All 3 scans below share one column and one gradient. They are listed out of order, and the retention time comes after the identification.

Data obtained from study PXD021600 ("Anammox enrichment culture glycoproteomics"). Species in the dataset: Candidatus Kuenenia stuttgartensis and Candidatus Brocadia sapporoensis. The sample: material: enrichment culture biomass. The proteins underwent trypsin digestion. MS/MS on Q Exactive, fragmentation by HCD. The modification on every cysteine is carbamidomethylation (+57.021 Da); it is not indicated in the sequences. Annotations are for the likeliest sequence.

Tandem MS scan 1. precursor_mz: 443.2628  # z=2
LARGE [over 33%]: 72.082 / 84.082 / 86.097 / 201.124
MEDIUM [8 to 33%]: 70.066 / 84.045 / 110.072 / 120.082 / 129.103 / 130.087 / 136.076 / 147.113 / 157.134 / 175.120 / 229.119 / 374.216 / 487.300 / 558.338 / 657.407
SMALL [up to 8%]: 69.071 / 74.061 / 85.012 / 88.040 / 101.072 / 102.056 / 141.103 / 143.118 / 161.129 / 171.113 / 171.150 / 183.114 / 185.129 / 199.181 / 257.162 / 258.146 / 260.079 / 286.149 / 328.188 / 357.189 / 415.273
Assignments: 175.120 [y1+], 374.216 [y3+], 487.300 [y4+], 558.338 [y5+], 657.407 [y6+], 229.119 [b2+], 328.188 [b3+], 286.149 [y2-NH3+], 357.189 [y3-NH3+], 88.040 [a1+], 201.124 [a2+], 143.118 [int VA-CO], 157.134 [int AL-CO], 171.113 [int VA], 185.129 [int AL], 72.082 [immonium V], 84.045 [immonium Q-NH3], 86.097 [immonium L/I], 101.072 [immonium Q]
Top hit: DLVALAQR, confident, 99%
Recorded at 47.1 min

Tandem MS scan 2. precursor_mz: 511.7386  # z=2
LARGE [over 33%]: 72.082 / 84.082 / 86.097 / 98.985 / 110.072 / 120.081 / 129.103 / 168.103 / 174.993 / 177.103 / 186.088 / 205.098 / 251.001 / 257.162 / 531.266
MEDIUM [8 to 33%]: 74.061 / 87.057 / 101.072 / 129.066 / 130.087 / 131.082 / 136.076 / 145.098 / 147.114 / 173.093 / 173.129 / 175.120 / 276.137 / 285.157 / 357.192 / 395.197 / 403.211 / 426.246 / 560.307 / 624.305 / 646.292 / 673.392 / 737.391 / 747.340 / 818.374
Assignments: 175.120 [y1+], 403.211 [y3+], 531.266 [y5+], 646.292 [y6+], 747.340 [y7+], 818.374 [y8+], 205.098 [b2+], 276.137 [b3+], 177.103 [a2+], 74.061 [immonium T], 87.057 [immonium N], 120.081 [immonium F]
Top hit: GFATDGANNR, confident, 99%
Recorded at 14.9 min

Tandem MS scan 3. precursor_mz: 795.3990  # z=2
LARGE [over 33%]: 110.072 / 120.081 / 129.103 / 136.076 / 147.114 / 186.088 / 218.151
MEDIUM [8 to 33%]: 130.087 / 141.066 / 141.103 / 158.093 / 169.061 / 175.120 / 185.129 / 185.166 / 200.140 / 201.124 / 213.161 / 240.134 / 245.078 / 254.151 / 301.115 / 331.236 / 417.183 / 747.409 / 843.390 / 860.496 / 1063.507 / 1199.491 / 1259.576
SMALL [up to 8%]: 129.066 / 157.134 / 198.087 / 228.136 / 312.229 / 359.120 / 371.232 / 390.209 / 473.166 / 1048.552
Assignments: 147.114 [y1+], 218.151 [y2+], 331.236 [y3+], 747.409 [y7+], 860.496 [y8+], 186.088 [b2+], 301.115 [b3+], 473.166 [b5+], 843.390 [b8+], 1259.576 [b12+], 129.103 [y1-H2O+], 130.087 [y1-NH3+], 200.140 [y2-H2O+], 201.124 [y2-NH3+], 169.061 [b2-NH3+], 158.093 [a2+], 359.120 [int AN[Deamidated]GD], 371.232 [int EKI], 417.183 [int IGMD]
Top hit: NAN[Deamidated]GDEKIGMDLIAK, confident, 98%
Recorded at 58.0 min